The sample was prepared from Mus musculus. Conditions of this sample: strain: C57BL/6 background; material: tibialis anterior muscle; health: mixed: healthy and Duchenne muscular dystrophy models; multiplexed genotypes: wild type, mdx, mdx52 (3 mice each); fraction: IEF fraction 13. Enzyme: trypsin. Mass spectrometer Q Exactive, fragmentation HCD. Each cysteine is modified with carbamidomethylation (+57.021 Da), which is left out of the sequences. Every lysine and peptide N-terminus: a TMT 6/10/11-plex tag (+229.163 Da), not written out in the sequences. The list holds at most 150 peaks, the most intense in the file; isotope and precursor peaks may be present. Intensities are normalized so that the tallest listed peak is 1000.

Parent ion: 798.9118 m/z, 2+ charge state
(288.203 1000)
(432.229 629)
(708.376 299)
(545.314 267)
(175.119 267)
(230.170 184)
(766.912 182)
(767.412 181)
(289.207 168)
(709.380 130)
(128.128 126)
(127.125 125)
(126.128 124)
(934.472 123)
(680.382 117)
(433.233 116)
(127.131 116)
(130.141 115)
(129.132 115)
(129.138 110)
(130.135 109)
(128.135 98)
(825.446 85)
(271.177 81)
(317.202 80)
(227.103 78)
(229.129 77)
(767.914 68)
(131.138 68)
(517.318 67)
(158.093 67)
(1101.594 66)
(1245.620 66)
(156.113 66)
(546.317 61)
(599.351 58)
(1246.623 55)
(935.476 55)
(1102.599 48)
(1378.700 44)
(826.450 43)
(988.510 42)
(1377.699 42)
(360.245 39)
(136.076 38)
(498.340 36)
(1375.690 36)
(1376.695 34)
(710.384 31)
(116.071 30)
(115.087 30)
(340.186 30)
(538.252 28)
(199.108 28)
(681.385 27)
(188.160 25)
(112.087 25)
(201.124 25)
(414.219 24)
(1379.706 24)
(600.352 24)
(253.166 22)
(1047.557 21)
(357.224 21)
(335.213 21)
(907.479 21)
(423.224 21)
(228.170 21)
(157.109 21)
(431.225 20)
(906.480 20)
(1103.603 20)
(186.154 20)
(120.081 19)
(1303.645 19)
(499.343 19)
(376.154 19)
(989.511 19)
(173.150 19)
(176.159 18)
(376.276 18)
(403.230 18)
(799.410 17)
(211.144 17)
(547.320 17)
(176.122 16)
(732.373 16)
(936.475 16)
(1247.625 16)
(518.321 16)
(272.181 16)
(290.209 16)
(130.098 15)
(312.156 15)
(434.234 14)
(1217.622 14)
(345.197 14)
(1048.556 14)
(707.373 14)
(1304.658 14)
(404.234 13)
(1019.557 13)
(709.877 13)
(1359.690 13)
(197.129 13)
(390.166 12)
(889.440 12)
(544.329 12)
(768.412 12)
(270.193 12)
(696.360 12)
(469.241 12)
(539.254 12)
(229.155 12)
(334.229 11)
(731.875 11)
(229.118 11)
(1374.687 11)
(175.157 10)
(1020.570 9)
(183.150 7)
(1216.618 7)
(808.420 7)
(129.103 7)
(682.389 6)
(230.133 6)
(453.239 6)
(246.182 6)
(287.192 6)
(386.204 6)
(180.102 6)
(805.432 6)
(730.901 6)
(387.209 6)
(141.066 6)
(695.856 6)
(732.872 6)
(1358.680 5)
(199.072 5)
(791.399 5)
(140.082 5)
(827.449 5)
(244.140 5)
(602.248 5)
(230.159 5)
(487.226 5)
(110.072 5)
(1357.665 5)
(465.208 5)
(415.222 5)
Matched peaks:
| m/z | ion |
|---|---|
| 175.12 | y1 |
| 288.20 | y2 |
| 403.23 | y3 |
| 889.44 | y7 |
| 317.20 | b1 |
| 432.23 | b2 |
| 545.31 | b3 |
| 708.38 | b4 |
| 805.43 | b5 |
| 934.47 | b6 |
| 1047.56 | b7 |
| 157.11 | y1-H2O |
| 158.09 | y1-NH3 |
| 270.19 | y2-H2O |
| 271.18 | y2-NH3 |
| 386.20 | y3-NH3 |
| 599.35 | y5-CH4SO |
| 825.45 | y7-CH4SO |
| 988.51 | y8-CH4SO |
| 1101.59 | y9-CH4SO |
| 1216.62 | y10-CH4SO |
| 414.22 | b2-H2O |
| 1245.62 | b9-CH4SO |
| 517.32 | a3 |
| 680.38 | a4 |
| 906.48 | a6 |
| 1019.56 | a7 |
| 766.91 | p-CH4SO²⁺ |
| 199.11 | PE-CO internal |
| 201.12 | DI-CO internal |
| 227.10 | PE internal |
| 229.12 | DI internal |
| 340.19 | PEL internal |
| 376.15 | LM[+15.9949]D internal |
| 390.17 | YPE internal |
| 487.23 | PELM[+15.9949] internal |
| 602.25 | PELM[+15.9949]D internal |
| 112.09 | immonium R-NH3 |
| 136.08 | immonium Y |
| 230.17 | intact tag |
| 126.13 | reporter ion |
| 127.13 | reporter ion |
| 127.13 | reporter ion |
| 128.13 | reporter ion |
| 128.14 | reporter ion |
| 129.13 | reporter ion |
| 129.14 | reporter ion |
| 130.14 | reporter ion |
| 130.14 | reporter ion |
| 131.14 | reporter ion |
| 176.12 | y1 isotope |
| 272.18 | y2-NH3 isotope |
| 289.21 | y2 isotope |
| 290.21 | y2 2nd isotope |
| 415.22 | b2-H2O isotope |
| 433.23 | b2 isotope |
| 434.23 | b2 2nd isotope |
| 518.32 | a3 isotope |
| 546.32 | b3 isotope |
| 547.32 | b3 2nd isotope |
| 600.35 | y5-CH4SO isotope |
| 681.39 | a4 isotope |
| 682.39 | a4 2nd isotope |
| 709.38 | b4 isotope |
| 710.38 | b4 2nd isotope |
| 767.41 | p-CH4SO²⁺ isotope |
| 767.91 | p-CH4SO²⁺ 2nd isotope |
| 768.41 | p-CH4SO²⁺ 3rd isotope |
| 826.45 | y7-CH4SO isotope |
| 827.45 | y7-CH4SO 2nd isotope |
| 907.48 | a6 isotope |
| 935.48 | b6 isotope |
| 936.48 | b6 2nd isotope |
| 989.51 | y8-CH4SO isotope |
| 1048.56 | b7 isotope |
| 1102.60 | y9-CH4SO isotope |
| 1103.60 | y9-CH4SO 2nd isotope |
| 1246.62 | b9-CH4SO isotope |
| 1247.63 | b9-CH4SO 2nd isotope |
ID: SDIYPELM[+15.9949]DLR (confidence 99%)
PTMs: oxidation on M8 | Chemical formula: C67[13C]4H114N15[15N]O23S | Theoretical neutral mass: 1595.8068 Da | Share of listed intensity explained: 84% | Bond coverage: 10 of 10 | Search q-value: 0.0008 | Protein's organism: Mus musculus | Precursor neutral mass: 1595.809 Da | Residues the ladder does not order: none